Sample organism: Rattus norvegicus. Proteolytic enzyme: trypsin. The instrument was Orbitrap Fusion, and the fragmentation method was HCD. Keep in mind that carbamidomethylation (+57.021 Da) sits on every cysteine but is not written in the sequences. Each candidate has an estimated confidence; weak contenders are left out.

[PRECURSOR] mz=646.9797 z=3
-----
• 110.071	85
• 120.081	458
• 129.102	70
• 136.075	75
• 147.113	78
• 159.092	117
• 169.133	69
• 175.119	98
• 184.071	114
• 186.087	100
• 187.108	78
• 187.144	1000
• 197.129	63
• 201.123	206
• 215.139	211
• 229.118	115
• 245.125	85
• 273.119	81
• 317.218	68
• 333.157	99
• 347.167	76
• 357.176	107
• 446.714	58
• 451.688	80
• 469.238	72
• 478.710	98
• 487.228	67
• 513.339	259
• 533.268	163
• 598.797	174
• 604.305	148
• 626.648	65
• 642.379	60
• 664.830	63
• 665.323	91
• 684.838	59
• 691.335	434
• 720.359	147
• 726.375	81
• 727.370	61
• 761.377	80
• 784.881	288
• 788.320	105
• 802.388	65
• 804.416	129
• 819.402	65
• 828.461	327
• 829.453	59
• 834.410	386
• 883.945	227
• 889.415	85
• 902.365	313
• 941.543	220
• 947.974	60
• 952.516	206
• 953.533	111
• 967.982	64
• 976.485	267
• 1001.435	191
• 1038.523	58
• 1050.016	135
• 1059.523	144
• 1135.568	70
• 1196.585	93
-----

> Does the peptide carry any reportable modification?
No, none to report.

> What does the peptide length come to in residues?
The peptide has 18 residues.

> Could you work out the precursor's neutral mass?
1937.917 Da; that is (m/z − 1.00728) times 3.

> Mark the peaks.
175.119 is y1 +R, 347.167 is y3 +GD, 533.268 is y5 +SV, 604.305 is y6 +A, 691.335 is y7 +S, 804.416 is y8 +L, 1038.523 is y10 +SF, 1135.568 is y11 +P, 229.118 is b2 +DI, 357.176 is b3 +Q, 273.119 is y2-NH3, 201.123 is a2, 120.081 is imm. F

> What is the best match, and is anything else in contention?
{"DIQMTQSPSFLSASVGDR": "almost certain, 99%"}

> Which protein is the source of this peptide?
Ig-like domain-containing protein (A0ABK0LJ33), residues 4 to 21; number of other genes with the same peptide: 5.

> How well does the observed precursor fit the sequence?
The expected m/z is 646.9790, making the error +1.0 ppm.

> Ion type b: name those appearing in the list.
b2 and b3.